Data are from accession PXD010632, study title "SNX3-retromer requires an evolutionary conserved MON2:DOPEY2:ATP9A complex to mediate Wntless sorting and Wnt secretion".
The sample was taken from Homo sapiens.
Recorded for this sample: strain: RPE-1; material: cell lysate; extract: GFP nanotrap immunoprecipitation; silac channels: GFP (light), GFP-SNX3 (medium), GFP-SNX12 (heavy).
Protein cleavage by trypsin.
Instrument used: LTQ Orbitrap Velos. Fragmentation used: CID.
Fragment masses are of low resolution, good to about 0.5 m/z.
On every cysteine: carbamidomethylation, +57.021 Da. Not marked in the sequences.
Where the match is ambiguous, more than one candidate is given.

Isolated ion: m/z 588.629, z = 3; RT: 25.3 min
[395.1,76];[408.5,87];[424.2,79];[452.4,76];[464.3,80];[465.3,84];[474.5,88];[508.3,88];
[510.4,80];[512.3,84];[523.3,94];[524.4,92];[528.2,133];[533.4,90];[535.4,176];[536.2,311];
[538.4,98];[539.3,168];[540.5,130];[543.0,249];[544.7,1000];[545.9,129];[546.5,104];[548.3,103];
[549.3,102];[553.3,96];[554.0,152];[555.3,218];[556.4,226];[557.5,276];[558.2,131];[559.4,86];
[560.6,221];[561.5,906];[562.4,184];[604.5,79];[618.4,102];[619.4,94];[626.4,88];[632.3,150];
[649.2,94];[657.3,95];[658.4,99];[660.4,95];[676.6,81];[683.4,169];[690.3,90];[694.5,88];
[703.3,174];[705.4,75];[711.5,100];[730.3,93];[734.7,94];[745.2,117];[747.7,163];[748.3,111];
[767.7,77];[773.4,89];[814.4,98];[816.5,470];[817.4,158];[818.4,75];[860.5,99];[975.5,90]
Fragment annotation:
y3: 424.2
b4-H2O: 452.4
y14+++: 544.7
y4: 561.5
y4 isotope: 562.4
y5: 632.3
y12++: 683.4
y6: 703.3
y7 or y14++: 816.5
Likeliest peptide: K[+4.0251]HEAFESDLAAHQDR[+6.0201] (near certain, 99%)
PTMs: a SILAC label on K1 and a heavy SILAC label on R15
Chemical formula: C68[13C]6H108[2H]4N24O26
Explained intensity: 33%
Backbone bonds with an ion: 6 of 14
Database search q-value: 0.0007
Precursor neutral mass: 1762.865 Da
Order not shown by the fragments: H2-E3, A4-L9, Q13-R15